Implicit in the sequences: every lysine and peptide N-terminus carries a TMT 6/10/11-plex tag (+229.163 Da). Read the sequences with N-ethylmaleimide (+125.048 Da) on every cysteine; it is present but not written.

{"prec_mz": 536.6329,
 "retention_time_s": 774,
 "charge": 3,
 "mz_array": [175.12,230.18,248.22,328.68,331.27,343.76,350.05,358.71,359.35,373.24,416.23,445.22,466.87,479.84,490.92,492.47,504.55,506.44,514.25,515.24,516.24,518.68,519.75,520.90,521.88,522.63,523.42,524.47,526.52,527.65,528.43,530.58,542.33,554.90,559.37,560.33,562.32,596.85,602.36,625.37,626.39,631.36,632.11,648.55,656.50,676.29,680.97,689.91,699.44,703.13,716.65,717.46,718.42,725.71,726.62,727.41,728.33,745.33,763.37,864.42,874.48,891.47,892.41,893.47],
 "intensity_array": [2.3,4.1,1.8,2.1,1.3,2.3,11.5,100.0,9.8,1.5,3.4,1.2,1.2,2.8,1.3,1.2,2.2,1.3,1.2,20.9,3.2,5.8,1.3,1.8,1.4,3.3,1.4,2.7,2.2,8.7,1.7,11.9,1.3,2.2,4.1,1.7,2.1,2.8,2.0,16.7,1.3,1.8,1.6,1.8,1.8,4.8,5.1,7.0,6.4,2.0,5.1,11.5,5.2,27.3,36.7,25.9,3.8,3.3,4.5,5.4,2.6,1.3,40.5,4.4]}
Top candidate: EGPYSEPSKR, 0.99
Calculated mass: 1606.8721 Da | Share of listed intensity explained: 52% | Bonds covered: 6 of 9 | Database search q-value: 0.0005 | Precursor neutral mass: 1606.877 Da
Fragment annotation: y4++ at 358.71 | b6 at 892.41 | y2-NH3 at 515.24 | y9++ at 625.37 | b9++ at 717.46 | b1 at 359.35 | y4-NH3 at 699.44 | y4 at 716.65 | b4 at 676.29 | b5 at 763.37 | b6 13C at 893.47 | b2 at 416.23 | b5-H2O at 745.33 | y2-NH3 13C at 516.24 | y8++ at 596.85 | b6-H2O at 874.48 | y1 at 175.12

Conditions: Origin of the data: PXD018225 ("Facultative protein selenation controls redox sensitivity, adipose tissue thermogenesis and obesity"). The sample analysed here came from Mus musculus. Cleaved with trypsin. MS/MS on LTQ Orbitrap Velos, fragmentation by CID. Low-resolution MS/MS; allow 0.5 m/z on fragment masses.